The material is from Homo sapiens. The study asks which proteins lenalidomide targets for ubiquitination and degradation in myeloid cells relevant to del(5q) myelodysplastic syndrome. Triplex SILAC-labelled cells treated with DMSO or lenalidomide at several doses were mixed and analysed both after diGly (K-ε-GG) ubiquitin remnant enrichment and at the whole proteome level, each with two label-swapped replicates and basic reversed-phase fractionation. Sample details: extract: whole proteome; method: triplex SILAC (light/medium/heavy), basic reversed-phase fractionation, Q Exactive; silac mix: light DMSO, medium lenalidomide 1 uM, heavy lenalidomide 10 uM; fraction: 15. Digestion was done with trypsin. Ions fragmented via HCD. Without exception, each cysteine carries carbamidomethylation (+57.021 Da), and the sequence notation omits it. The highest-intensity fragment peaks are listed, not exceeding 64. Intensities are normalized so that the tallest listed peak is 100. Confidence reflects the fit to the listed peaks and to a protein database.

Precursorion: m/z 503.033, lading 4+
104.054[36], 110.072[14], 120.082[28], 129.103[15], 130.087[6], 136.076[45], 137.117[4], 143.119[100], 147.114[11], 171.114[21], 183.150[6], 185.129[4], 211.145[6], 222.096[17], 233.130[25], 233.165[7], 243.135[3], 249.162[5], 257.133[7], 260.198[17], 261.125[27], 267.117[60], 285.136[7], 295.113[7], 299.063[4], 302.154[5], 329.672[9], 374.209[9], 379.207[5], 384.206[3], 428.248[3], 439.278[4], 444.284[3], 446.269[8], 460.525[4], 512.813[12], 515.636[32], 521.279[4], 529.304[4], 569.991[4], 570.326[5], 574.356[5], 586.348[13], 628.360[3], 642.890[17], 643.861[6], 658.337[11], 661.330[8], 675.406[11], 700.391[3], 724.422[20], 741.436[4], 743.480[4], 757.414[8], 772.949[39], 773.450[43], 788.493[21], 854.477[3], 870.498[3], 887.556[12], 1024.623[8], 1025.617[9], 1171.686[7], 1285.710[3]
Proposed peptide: GLMYPYIFHVLTKGEIK
Est. probability: 99%
Not ruled out: none found
Elemental formula: C97H149N21O23S; Backbone bonds with an ion: 13 of 16; Species: Homo sapiens; Stretches of unproven order: G1-L2, K13-E15
What each peak is: a2 (143.119); int. MY-CO (267.117); imm Y (136.076); y13++ isotope (773.450); y13++ (772.949); imm M (104.054); y13+++ (515.636); imm F (120.082); int. YP (261.125); int. YP-CO (233.130); b2 (171.114); y7 (788.493); y12++ (724.422); y2 (260.198); y11++ (642.890); y1-H2O (129.103); imm H (110.072); y10++ (586.348); y8 (887.556); y9++ (512.813); y1 (147.114); int. PYIFH (658.337); y6 (675.406); int. PYI (374.209); y9 (1024.623); int. FH (285.136); int. MY (295.113); y10 (1171.686); y1-NH3 (130.087); y14+++ isotope (570.326); y5 (574.356); b3 (302.154); int. PYIF (521.279); y14+++ (569.991); y4-H2O (428.248); y8++ (444.284); y14++ (854.477); int. FHV (384.206); int. EI (243.135)